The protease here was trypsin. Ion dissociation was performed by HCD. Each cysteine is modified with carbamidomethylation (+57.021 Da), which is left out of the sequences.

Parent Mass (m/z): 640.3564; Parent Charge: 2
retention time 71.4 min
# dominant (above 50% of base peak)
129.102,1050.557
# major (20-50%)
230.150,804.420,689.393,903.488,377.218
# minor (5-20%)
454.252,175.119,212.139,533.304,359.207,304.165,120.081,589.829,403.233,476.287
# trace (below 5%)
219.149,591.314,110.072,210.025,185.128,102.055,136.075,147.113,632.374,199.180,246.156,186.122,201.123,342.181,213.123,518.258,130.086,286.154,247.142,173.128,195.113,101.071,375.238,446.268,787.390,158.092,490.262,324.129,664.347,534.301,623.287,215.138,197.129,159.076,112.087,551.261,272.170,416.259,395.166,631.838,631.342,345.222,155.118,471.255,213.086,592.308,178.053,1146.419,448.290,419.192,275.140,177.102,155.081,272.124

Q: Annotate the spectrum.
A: 175.119: y_1 +R, 246.156: y_2 +A, 345.222: y_3 +V, 446.268: y_4 +T, 533.304: y_5 +S, 632.374: y_6 +V, 689.393: y_7 +G, 804.420: y_8 +D, 903.488: y_9 +V, 1050.557: y_10 +F, 589.829: y_11++ +K, 230.150: b_2 +TK, 377.218: b_3 +F, 476.287: b_4 +V, 591.314: b_5 +D, 158.092: y_1-NH3, 787.390: y_8-NH3, 212.139: b_2-H2O, 213.123: b_2-NH3, 359.207: b_3-H2O, 448.290: a_4, 631.342: precursor-H2O++, 631.838: precursor-NH3++, 173.128: internal TV-CO, 201.123: internal TV, 219.149: internal FV-CO, 247.142: internal FV, 272.124: internal VDG, 375.238: internal KFV, 419.192: internal FVDG, 490.262: internal KFVD, 112.087: R-NH3 immonium, 120.081: F immonium

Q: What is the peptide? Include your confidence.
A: TKFVDGVSTVAR
Match confidence: firm
Next best: -

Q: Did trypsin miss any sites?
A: Yes; the enzyme missed 1, after K2.